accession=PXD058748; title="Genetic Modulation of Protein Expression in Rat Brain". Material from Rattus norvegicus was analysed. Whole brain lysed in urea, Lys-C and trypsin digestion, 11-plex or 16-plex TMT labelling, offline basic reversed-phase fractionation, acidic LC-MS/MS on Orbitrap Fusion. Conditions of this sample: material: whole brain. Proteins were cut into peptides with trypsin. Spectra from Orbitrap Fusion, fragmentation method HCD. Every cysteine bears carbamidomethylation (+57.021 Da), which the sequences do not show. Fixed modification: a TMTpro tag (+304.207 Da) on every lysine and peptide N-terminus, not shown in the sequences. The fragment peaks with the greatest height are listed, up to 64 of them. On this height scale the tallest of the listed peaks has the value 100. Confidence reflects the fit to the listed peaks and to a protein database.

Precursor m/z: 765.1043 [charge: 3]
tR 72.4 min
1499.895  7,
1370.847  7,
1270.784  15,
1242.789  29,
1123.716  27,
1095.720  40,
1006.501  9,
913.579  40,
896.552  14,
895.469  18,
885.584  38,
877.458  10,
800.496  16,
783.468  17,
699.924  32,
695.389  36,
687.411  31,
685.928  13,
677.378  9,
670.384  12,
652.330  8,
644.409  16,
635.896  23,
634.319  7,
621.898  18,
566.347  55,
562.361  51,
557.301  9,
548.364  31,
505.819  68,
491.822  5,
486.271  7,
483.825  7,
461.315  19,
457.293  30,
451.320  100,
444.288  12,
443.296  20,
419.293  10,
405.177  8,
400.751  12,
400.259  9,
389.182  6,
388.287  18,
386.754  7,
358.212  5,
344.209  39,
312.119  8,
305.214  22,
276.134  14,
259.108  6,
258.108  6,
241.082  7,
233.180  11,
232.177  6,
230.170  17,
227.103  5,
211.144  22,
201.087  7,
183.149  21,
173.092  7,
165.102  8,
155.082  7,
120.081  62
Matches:
1. RPEILPLFQEAEDK [0.99]
Modifications: only the fixed ones | Molecular formula: C92[13C]14H171N21[15N]4O30 | Theoretical neutral mass: 2292.2975 Da | Bond coverage: 11 of 13 | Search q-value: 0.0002 | Neutral mass: 2292.291 Da
Ion assignments:
120.081 immonium F
173.092 int. EA-CO
183.149 int. LP-CO
201.087 int. EA
211.144 int. LP
227.103 int. PE
258.108 int. QE
276.134 int. FQ
305.214 whole tag
344.209 b3++
358.212 int. PLF
400.751 b4++
405.177 int. FQE
451.320 y1
457.293 b5++
461.315 b1
486.271 int. PLFQ
505.819 b6++
562.361 b7++
566.347 y2
635.896 b8++
670.384 b3-NH3
677.378 y3-H2O
687.411 b3
695.389 y3
699.924 b9++
783.468 b4-NH3
800.496 b4
877.458 y5-H2O
885.584 a5
895.469 y5
896.552 b5-NH3
913.579 b5
1006.501 y6-NH3
1095.720 a7
1123.716 b7
1242.789 a8
1270.784 b8